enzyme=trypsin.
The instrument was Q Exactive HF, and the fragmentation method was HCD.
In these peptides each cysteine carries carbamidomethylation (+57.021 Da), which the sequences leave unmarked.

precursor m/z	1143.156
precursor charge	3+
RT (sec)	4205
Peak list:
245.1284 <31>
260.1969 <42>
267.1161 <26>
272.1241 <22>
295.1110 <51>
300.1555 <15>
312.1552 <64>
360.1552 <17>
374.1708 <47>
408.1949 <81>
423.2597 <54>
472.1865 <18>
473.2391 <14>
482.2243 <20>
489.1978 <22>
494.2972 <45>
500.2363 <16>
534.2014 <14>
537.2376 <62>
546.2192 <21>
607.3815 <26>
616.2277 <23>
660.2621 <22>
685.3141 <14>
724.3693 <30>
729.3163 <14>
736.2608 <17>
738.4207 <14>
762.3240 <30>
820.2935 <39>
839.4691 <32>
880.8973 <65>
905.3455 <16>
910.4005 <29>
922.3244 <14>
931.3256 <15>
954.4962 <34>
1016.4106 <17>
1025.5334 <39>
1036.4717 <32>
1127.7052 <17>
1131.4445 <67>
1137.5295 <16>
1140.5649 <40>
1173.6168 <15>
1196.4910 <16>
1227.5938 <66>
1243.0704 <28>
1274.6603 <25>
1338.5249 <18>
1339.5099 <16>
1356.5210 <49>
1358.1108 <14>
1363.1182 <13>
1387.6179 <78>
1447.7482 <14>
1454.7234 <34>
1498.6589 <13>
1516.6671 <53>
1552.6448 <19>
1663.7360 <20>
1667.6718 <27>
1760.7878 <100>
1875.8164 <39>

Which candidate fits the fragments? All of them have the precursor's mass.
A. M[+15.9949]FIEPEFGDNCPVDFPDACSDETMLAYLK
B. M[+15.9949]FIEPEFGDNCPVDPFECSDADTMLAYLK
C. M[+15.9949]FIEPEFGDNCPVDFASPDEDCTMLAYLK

M[+15.9949]FIEPEFGDNCPVDPFECSDADTMLAYLK, listed as B. Counting the matched b and y ions gives 19 for A, 25 for B and 18 for C.

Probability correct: 99%
Peaks accounted for: 245.1284 -> int. PF, 260.1969 -> y2, 267.1161 -> a2, 295.1110 -> b2, 312.1552 -> int. PVD, 360.1552 -> int. DPF, 374.1708 -> int. PEF, 408.1949 -> b3, 423.2597 -> y3, 472.1865 -> int. CPVD, 473.2391 -> b4-CH4SO, 489.1978 -> int. DPFE, 494.2972 -> y4, 534.2014 -> int. PFEC, 537.2376 -> b4, 546.2192 -> int. PEFGD, 607.3815 -> y5, 660.2621 -> int. PEFGDN, 685.3141 -> y12-H2O^2, 736.2608 -> int. PFECSD, 738.4207 -> y6, 839.4691 -> y7, 880.8973 -> y15^2, 910.4005 -> b7, 954.4962 -> y8, 1025.5334 -> y9, 1036.4717 -> y18^2, 1140.5649 -> y10, 1196.4910 -> b10, 1227.5938 -> y11, 1338.5249 -> b11-H2O, 1356.5210 -> b11, 1387.6179 -> y12, 1498.6589 -> y13-H2O, 1516.6671 -> y13, 1552.6448 -> b13, 1663.7360 -> y14, 1667.6718 -> b14, 1760.7878 -> y15, 1875.8164 -> y16